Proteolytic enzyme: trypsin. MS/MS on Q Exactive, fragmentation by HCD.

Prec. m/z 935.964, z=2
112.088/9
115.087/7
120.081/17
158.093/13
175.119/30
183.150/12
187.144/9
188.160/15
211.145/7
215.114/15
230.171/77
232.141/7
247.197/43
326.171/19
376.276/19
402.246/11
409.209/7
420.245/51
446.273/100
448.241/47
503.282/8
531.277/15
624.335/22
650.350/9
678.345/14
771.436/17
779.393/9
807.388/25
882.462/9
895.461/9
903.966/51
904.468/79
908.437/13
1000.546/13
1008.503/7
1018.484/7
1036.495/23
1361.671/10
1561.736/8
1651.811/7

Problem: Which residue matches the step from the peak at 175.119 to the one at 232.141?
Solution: For a gap of 57.022, the match is glycine (G), with residue mass 57.021.

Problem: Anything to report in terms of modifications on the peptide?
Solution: Yes - a TMT 6/10/11-plex tag on the N-terminus, dioxidation on W1 and oxidation on M2.

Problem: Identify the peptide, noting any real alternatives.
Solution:
1. [TMT6plex]-W[Dioxidation]M[Oxidation]FETQPLDTLGR: 90%

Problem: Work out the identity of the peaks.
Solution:
175.119 y1+
232.141 y2+
446.273 y4+
771.436 y7+
1000.546 y9+
448.241 b1+
158.093 y1-NH3+
215.114 y2-NH3+
882.462 y8-NH3+
531.277 b2-CH4SO+
678.345 b3-CH4SO+
807.388 b4-CH4SO+
908.437 b5-CH4SO+
1036.495 b6-CH4SO+
420.245 a1+
903.966 p-CH4SO++
326.171 internal-PLD
112.088 imm R-NH3
120.081 imm F
230.171 tag ion
904.468 p-CH4SO++ isotope

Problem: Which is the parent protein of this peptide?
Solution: Xin actin-binding repeat-containing protein 1 (Xirp1, O70373), residues 518 to 530.

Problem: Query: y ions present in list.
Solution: y1, y2, y4, y7 and y9.

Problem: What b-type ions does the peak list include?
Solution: b1.